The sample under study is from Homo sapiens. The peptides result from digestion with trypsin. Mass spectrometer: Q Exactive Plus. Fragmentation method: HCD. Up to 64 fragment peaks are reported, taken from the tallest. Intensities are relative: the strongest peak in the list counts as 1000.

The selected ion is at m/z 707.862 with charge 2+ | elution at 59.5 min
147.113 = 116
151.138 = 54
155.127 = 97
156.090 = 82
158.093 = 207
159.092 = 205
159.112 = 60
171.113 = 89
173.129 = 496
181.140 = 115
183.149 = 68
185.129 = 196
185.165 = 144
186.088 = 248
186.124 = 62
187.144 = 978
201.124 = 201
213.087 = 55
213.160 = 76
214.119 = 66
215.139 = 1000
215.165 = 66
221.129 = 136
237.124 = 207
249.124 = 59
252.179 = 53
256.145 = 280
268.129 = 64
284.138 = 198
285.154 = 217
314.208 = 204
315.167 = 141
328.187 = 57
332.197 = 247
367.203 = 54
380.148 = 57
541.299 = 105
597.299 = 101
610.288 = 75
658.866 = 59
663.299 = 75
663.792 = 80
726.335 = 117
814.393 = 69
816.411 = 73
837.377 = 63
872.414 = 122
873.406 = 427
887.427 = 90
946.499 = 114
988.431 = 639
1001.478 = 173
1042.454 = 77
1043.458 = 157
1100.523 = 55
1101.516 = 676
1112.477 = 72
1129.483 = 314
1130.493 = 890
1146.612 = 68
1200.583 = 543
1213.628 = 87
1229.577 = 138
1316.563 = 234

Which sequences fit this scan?
TLVLDFETEGER[Label:13C(6)]
How sure: 0.99

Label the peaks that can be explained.
181.140 = y1, 187.144 = a2, 215.139 = b2, 314.208 = b3, 328.187 = VLD internal, 367.203 = y3, 597.299 = y5, 726.335 = y6, 873.406 = y7, 988.431 = y8, 1101.516 = y9, 1200.583 = y10

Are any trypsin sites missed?
No.

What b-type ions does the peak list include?
b2 and b3.